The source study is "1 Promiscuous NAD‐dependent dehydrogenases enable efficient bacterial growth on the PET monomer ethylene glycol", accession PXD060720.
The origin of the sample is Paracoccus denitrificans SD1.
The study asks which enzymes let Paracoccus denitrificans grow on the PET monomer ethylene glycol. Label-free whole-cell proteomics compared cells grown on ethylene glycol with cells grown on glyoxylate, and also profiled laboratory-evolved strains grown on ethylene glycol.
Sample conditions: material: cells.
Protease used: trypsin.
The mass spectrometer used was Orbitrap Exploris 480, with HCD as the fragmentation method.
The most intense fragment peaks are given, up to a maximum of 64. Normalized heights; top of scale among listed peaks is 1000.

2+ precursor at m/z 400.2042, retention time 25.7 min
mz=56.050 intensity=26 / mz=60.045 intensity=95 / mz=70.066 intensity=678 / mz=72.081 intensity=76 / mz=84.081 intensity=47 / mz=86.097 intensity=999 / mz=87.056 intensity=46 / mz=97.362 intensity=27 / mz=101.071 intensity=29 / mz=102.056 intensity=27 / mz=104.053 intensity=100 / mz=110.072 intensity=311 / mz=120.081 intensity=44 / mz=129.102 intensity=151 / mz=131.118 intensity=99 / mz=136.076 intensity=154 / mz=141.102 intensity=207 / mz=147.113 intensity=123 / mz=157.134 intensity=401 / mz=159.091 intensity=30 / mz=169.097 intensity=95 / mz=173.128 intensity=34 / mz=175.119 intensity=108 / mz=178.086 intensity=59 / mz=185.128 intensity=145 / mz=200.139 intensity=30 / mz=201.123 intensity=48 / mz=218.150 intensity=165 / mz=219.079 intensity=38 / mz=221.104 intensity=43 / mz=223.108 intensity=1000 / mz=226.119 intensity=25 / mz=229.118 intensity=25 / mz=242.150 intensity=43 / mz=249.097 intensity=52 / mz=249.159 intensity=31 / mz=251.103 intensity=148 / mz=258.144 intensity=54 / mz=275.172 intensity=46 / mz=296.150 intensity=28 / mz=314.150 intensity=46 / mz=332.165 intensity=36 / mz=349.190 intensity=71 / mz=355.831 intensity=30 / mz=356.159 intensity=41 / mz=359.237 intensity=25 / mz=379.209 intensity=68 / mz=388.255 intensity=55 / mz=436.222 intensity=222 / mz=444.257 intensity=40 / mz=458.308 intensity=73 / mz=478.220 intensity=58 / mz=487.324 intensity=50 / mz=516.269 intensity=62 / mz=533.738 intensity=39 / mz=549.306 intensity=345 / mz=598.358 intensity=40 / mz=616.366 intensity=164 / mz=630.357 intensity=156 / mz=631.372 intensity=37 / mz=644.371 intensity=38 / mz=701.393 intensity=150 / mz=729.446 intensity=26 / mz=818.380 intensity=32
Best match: SYISMAK
Confidence: 0.99
PTMs: none
Mass error: -0.9 ppm
Matched intensity: 48%
Source protein: Membrane protein insertase YidC (yidC, A1B0E4)
Location: 422-428
Species: Paracoccus denitrificans
Order taken from the database: S1-Y2
Peak annotations: 60.045 = a(1), 84.081 = imm. K-NH3, 86.097 = imm. L/I, 104.053 = imm. M, 129.102 = y(1)-H2O, 136.076 = imm. Y, 147.113 = y(1), 200.139 = y(2)-H2O, 201.123 = y(2)-NH3, 218.150 = y(2), 219.079 = int SM, 223.108 = a(2), 251.103 = b(2), 332.165 = y(3)-NH3, 349.190 = y(3), 436.222 = y(4), 549.306 = y(5)